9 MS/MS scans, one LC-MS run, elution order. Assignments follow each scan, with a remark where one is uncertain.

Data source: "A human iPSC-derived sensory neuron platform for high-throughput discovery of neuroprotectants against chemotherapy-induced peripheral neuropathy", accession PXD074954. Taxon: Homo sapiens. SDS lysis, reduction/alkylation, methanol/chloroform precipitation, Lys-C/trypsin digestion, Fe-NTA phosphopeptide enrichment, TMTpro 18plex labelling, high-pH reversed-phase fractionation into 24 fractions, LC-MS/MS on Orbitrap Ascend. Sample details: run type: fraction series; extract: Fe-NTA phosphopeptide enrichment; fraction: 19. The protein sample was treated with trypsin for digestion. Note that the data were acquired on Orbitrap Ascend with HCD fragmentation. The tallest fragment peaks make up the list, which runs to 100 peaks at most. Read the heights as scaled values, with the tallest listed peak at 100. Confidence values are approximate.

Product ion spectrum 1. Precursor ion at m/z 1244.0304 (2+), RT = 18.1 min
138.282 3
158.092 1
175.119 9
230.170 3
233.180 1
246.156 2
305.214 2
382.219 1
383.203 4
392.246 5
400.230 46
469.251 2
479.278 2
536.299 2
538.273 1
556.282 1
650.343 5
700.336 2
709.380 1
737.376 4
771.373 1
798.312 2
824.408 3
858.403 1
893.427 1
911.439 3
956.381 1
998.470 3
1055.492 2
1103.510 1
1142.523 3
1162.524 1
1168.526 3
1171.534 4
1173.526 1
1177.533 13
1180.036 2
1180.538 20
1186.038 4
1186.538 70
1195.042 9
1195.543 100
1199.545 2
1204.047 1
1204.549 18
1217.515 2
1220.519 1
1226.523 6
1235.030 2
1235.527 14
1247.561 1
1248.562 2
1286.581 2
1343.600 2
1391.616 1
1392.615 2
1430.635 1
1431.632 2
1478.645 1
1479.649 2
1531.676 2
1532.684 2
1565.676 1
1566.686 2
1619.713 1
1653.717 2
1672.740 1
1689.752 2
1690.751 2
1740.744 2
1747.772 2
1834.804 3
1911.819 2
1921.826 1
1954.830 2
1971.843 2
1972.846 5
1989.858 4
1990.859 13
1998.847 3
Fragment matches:
- 175.12: y1 +R
- 246.16: y2 +A
- 400.23: y4 +PG
- 798.31: y8
- 956.38: y10 +SA
- 392.25: b1 +[TMTpro]-S
- 479.28: b2 +S
- 536.30: b3 +G
- 650.34: b4 +N
- 737.38: b5 +S
- 824.41: b6 +S
- 911.44: b7 +S
- 998.47: b8 +S
- 1055.49: b9 +G
- 1142.52: b10 +S
- 1199.55: b11 +G
- 1286.58: b12 +S
- 1343.60: b13 +G
- 1430.64: b14 +S
- 1531.68: b15 +T
- 1689.75: b17 +SA
- 158.09: y1-NH3
- 382.22: y4-H2O
- 383.20: y4-NH3
- 469.25: y5-H3PO4
- 556.28: y6-H3PO4
- 700.34: y8-H3PO4
- 771.37: y9-H3PO4
- 858.40: y10-H3PO4
- 1103.51: y13-H3PO4
- 1247.56: y15-H3PO4
- 1391.62: y17-H3PO4
- 1478.65: y18-H3PO4
- 1565.68: y19-H3PO4
- 893.43: b7-H2O
- 1989.86: b21-H3PO4
- 709.38: a5
- 1195.04: p-H3PO4++
- 1235.03: p-H2O++
- 1235.53: p-NH3++
- 305.21: whole tag
- 1248.56: y15-H3PO4 iso1
- 1392.62: y17-H3PO4 iso1
- 1431.63: b14 iso1
- 1479.65: y18-H3PO4 iso1
- 1532.68: b15 iso1
- 1566.69: y19-H3PO4 iso1
- 1690.75: b17 iso1
Best candidate: [TMTpro]-SSGNSSSSGSGSGSTSAGSSS[Phospho]PGAR
Certainty: 98%
Could also be: n/a
Molecular formula: C84[13C]7H153N30[15N]2O47P | Explained intensity: 36% | Protein's organism: Homo sapiens

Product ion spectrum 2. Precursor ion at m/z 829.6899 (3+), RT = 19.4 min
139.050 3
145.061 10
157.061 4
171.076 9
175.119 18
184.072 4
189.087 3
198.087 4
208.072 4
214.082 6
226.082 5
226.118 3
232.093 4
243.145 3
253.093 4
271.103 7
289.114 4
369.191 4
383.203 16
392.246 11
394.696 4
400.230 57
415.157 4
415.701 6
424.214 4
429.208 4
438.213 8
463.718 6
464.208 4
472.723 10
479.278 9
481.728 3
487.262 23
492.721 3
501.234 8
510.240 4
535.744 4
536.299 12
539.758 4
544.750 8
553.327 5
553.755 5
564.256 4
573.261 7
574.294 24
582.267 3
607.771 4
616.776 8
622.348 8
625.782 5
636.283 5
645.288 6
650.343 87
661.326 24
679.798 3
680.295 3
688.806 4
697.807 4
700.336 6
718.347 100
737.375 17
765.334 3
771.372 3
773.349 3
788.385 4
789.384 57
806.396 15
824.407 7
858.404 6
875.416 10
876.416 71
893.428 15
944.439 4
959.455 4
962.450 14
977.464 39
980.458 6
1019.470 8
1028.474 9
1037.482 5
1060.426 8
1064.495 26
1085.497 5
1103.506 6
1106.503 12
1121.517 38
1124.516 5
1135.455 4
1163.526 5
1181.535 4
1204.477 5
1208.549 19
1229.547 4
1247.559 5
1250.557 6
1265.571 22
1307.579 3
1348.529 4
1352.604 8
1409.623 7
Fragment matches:
- 175.12: y1 +R
- 400.23: y4 +PGA
- 487.26: y5 +S
- 574.29: y6 +S
- 661.33: y7 +S
- 718.35: y8 +G
- 789.38: y9 +A
- 876.42: y10 +S
- 977.46: y11 +T
- 1064.50: y12 +S
- 1121.52: y13 +G
- 1208.55: y14 +S
- 1265.57: y15 +G
- 1352.60: y16 +S
- 1409.62: y17 +G
- 392.25: b1 +[TMTpro]-S
- 479.28: b2 +S
- 536.30: b3 +G
- 650.34: b4 +N
- 737.38: b5 +S
- 824.41: b6 +S
- 1135.46: b9 +S[Phospho]SG
- 383.20: y4-NH3
- 700.34: y8-H2O
- 771.37: y9-H2O
- 858.40: y10-H2O
- 959.46: y11-H2O
- 1103.51: y13-H2O
- 1247.56: y15-H2O
- 806.40: b6-H2O
- 893.43: b7-H3PO4
- 980.46: b8-H3PO4
- 1060.43: b8-H2O
- 1037.48: b9-H3PO4
- 1124.52: b10-H3PO4
- 1204.48: b10-H2O
- 1181.54: b11-H3PO4
- 1348.53: b12-H2O
- 622.35: a4
- 145.06: int. SG
- 171.08: int. ST-H2O
- 189.09: int. ST
- 214.08: int. SGS-H2O
- 226.12: int. PGA
- 232.09: int. SGS
- 271.10: int. NSS-H2O
- 289.11: int. NSS
Best candidate: [TMTpro]-SSGNSSS[Phospho]SGSGSGSTSAGSSSPGAR
Certainty: 60%
Could also be: [TMTpro]-SSGNSSSS[Phospho]GSGSGSTSAGSSSPGAR, 25%; [TMTpro]-SSGNSS[Phospho]SSGSGSGSTSAGSSSPGAR, 10%
Localization is not certain.
Protein's organism: Homo sapiens

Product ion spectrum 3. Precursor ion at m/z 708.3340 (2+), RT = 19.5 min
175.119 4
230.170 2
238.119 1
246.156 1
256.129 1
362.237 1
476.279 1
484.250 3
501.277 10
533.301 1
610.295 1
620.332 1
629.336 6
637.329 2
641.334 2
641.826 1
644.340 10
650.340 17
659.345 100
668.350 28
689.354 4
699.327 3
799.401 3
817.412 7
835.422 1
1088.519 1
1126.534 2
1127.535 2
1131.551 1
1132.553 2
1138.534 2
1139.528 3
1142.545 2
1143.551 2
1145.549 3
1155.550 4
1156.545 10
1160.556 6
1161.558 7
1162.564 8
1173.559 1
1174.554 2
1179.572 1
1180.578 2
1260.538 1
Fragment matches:
- 175.12: y1 +R
- 246.16: y2 +A
- 501.28: y5 +PGT
- 629.34: y6 +Q
- 362.24: b1 +[TMTpro]-G
- 476.28: b2 +N
- 533.30: b3 +G
- 620.33: b4 +S
- 484.25: y5-NH3
- 689.35: b5-H3PO4
- 817.41: b6-H3PO4
- 659.35: p-H3PO4++
- 699.33: p-H2O++
- 238.12: int. PGT-H2O
- 256.13: int. PGT
Best candidate: [TMTpro]-GNGSS[Phospho]QPGTAR
Certainty: 95%
Could also be: n/a
Molecular formula: C47[13C]7H92N17[15N]2O23P | Explained intensity: 52% | Protein's organism: Homo sapiens

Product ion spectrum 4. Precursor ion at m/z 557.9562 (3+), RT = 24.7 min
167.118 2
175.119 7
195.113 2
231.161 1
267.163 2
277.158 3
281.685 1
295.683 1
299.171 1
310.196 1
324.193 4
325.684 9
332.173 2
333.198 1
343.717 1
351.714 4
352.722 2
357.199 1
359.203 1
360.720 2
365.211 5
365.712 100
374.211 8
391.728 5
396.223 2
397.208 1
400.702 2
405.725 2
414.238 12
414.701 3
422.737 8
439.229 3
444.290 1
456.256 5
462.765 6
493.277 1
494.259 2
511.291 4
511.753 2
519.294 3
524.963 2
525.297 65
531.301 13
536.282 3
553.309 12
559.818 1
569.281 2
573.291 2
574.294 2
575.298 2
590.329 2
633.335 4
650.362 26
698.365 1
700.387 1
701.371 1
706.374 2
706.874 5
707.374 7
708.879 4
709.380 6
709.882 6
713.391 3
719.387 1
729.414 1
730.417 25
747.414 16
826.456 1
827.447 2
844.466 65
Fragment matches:
- 175.12: y1 +R
- 359.20: y3 +PS
- 456.26: y4 +P
- 553.31: y5 +P
- 277.16: y5++
- 650.36: y6 +P
- 325.68: y6++
- 747.41: y7 +P
- 374.21: y7++
- 844.47: y8 +P
- 422.74: y8++
- 231.16: b1++ +[TMTpro]-R
- 295.68: b2++ +E
- 324.19: b3++ +G
- 414.70: b4++ +T[Phospho]
- 511.75: b6++ +PP
- 439.23: y4-NH3
- 536.28: y5-NH3
- 633.34: y6-NH3
- 826.46: y8-H2O
- 827.45: y8-NH3
- 730.42: b4-H3PO4
- 365.71: b4-H3PO4++
- 414.24: b5-H3PO4++
- 462.77: b6-H3PO4++
- 511.29: b7-H3PO4++
- 559.82: b8-H3PO4++
- 700.39: b11-H3PO4++
- 525.30: p-H3PO4+++
- 167.12: int. PP-CO
- 195.11: int. PP
Best candidate: [TMTpro]-REGT[Phospho]PPPPPPSR
Certainty: 99%
Could also be: n/a
Molecular formula: C64[13C]7H116N19[15N]2O23P | Explained intensity: 79% | Protein's organism: Homo sapiens

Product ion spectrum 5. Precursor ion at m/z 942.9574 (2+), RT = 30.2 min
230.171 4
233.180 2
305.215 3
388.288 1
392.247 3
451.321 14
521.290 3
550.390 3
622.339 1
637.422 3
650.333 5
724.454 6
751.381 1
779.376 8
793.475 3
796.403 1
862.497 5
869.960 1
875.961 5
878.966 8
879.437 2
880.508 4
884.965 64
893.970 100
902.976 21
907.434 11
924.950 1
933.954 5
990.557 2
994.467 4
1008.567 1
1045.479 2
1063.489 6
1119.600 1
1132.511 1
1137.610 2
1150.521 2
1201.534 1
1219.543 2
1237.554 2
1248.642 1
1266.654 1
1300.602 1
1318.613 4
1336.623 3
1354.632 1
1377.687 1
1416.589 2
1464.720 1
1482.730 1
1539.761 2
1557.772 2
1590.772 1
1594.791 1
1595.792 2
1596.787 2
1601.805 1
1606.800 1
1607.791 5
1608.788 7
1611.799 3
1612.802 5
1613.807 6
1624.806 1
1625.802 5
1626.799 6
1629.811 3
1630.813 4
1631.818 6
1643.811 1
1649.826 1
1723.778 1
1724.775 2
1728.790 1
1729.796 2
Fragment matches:
- 451.32: y1 +K[TMTpro]
- 550.39: y2 +V
- 637.42: y3 +S
- 724.45: y4 +S
- 392.25: b1 +[TMTpro]-S
- 521.29: b2 +E
- 650.33: b3 +E
- 779.38: b4 +E
- 907.43: b5 +Q
- 994.47: b6 +S
- 793.48: y5-H3PO4
- 880.51: y6-H3PO4
- 1008.57: y7-H3PO4
- 1137.61: y8-H3PO4
- 1266.65: y9-H3PO4
- 1063.49: b7-H3PO4
- 1150.52: b8-H3PO4
- 1237.55: b9-H3PO4
- 1336.62: b10-H3PO4
- 1416.59: b10-H2O
- 622.34: a3
- 751.38: a4
- 879.44: a5
- 893.97: p-H3PO4++
- 933.95: p-H2O++
- 305.22: whole tag
Best candidate: [TMTpro]-SEEEQSS[Phospho]SSVK[TMTpro]
Certainty: 98%
Could also be: n/a
Molecular formula: C62[13C]14H128N15[15N]4O33P | Explained intensity: 49% | Protein's organism: Homo sapiens

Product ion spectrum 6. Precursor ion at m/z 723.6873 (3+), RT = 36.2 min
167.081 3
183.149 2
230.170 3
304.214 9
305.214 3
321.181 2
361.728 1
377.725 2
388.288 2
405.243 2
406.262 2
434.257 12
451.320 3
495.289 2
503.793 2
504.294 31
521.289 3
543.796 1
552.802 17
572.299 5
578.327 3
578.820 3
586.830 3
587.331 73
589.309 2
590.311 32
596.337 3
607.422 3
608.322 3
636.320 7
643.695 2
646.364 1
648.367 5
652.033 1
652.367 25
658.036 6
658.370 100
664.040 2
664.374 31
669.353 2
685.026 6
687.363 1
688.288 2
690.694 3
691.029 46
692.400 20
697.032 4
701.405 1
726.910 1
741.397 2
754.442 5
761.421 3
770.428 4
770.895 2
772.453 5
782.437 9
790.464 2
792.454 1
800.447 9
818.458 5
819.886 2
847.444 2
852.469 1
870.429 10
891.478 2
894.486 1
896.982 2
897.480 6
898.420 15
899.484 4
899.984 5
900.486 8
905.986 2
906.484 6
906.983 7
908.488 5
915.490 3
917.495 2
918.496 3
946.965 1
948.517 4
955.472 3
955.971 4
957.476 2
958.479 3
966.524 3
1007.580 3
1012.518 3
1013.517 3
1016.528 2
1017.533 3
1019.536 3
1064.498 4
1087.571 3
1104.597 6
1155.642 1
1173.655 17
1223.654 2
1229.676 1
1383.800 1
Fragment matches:
- 451.32: y1 +K[TMTpro]
- 607.42: y2 +R
- 304.21: y2++
- 361.73: y3++ +D
- 405.24: y4++ +S
- 1007.58: y6 +PT
- 504.29: y6++
- 636.32: y8++ +PS[Phospho]
- 434.26: b1 +[TMTpro]-E
- 521.29: b2 +S
- 688.29: b3 +S[Phospho]
- 898.42: b5 +PI
- 792.45: y4-NH3
- 495.29: y6-H2O++
- 1173.66: y8-H3PO4
- 587.33: y8-H3PO4++
- 1383.80: y10-H3PO4
- 692.40: y10-H3PO4++
- 590.31: b3-H3PO4
- 687.36: b4-H3PO4
- 800.45: b5-H3PO4
- 1064.50: b7-H3PO4
- 406.26: a1
- 870.43: a5
- 691.03: p-H3PO4+++
- 305.21: whole tag
Best candidate: [TMTpro]-ESS[Phospho]PIPS[Phospho]PTSDRK[TMTpro]
Certainty: 99%
Could also be: n/a
Molecular formula: C74[13C]14H149N19[15N]4O35P2 | Explained intensity: 45% | Protein's organism: Homo sapiens

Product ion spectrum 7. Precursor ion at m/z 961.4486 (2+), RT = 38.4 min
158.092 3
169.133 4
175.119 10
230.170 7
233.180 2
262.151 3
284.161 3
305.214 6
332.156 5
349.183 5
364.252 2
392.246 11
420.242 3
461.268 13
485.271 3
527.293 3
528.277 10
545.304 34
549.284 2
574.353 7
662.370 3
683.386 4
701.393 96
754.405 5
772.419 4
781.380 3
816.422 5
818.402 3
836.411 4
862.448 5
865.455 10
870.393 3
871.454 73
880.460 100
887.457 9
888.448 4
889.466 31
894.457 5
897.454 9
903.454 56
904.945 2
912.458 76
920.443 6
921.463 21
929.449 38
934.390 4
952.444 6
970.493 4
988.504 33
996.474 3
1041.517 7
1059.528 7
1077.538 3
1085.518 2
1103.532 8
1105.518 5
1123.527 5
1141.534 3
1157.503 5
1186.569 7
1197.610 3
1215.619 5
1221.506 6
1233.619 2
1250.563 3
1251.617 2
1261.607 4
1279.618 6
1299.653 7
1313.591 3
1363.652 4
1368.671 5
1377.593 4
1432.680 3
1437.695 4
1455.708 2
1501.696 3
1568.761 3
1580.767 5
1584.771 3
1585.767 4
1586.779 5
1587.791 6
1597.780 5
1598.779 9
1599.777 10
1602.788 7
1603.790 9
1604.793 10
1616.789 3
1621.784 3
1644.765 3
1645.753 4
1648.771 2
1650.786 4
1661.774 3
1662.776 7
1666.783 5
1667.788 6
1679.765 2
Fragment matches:
- 175.12: y1 +R
- 262.15: y2 +S
- 349.18: y3 +S
- 545.30: y5 +PV
- 701.39: y7 +GV
- 816.42: y8 +D
- 887.46: y9 +A
- 988.50: y10 +T
- 1103.53: y11 +D
- 1250.56: y12 +M[Oxidation]
- 1363.65: y13 +L
- 392.25: b1 +[TMTpro]-S
- 934.39: b5
- 1221.51: b8 +TAD
- 1377.59: b10 +GV
- 158.09: y1-NH3
- 332.16: y3-NH3
- 527.29: y5-H2O
- 528.28: y5-NH3
- 683.39: y7-H2O
- 970.49: y10-H2O
- 1085.52: y11-H2O
- 1186.57: y12-CH4SO
- 1299.65: y13-CH4SO
- 1432.68: y14-H3PO4
- 461.27: b2-H3PO4
- 574.35: b3-H3PO4
- 836.41: b5-H3PO4
- 870.39: b5-CH4SO
- 1123.53: b8-H3PO4
- 1157.50: b8-CH4SO
- 1279.62: b10-H3PO4
- 1313.59: b10-CH4SO
- 364.25: a1
- 912.46: p-H3PO4++
- 929.45: p-CH4SO++
- 952.44: p-H2O++
- 284.16: int. PVS
- 305.21: whole tag
Best candidate: [TMTpro]-SS[Phospho]LM[Oxidation]DTADGVPVSSR
Certainty: 99%
Could also be: n/a
Molecular formula: C69[13C]7H130N19[15N]2O32PS | Explained intensity: 46% | Protein's organism: Homo sapiens

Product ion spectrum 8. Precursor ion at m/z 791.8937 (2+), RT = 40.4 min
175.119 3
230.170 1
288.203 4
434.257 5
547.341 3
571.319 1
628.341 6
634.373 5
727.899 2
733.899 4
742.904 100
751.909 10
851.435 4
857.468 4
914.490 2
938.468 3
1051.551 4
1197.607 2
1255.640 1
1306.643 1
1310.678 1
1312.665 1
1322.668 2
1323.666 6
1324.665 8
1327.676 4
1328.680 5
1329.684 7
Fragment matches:
- 175.12: y1 +R
- 288.20: y2 +I
- 571.32: y5 +PGE
- 628.34: y6 +G
- 434.26: b1 +[TMTpro]-E
- 547.34: b2 +I
- 634.37: b3 +S
- 851.44: y9-H3PO4
- 938.47: y10-H3PO4
- 1051.55: y11-H3PO4
- 857.47: b6-H3PO4
- 914.49: b7-H3PO4
- 1197.61: b10-H3PO4
- 1310.68: b11-H3PO4
- 742.90: p-H3PO4++
Best candidate: [TMTpro]-EISPGS[Phospho]GPGEIR
Certainty: 95%
Could also be: n/a
Molecular formula: C58[13C]7H109N16[15N]2O25P | Explained intensity: 74% | Protein's organism: Homo sapiens

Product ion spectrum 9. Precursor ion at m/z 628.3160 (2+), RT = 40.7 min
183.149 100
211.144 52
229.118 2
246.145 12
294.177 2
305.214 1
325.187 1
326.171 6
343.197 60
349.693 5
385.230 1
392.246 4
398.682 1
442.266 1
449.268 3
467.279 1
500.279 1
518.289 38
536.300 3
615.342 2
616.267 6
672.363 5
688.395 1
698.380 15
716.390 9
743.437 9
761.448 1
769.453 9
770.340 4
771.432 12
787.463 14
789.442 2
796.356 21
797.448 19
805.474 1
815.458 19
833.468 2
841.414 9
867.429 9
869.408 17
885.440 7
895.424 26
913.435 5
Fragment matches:
- 246.15: y2 +IN
- 343.20: y3 +P
- 442.27: y4 +V
- 392.25: b1 +[TMTpro]-S
- 449.27: b2 +G
- 616.27: b3 +S[Phospho]
- 913.44: b6 +PTV
- 229.12: y2-NH3
- 325.19: y3-H2O
- 326.17: y3-NH3
- 518.29: b3-H3PO4
- 615.34: b4-H3PO4
- 716.39: b5-H3PO4
- 796.36: b5-H2O
- 815.46: b6-H3PO4
- 895.42: b6-H2O
- 885.44: a6
- 183.15: int. PI-CO
- 211.14: int. PI
- 305.21: whole tag
Best candidate: [TMTpro]-SGS[Phospho]PTVPIN
Certainty: 99%
Could also be: n/a
Molecular formula: C45[13C]7H88N11[15N]2O20P | Explained intensity: 73% | Protein's organism: Homo sapiens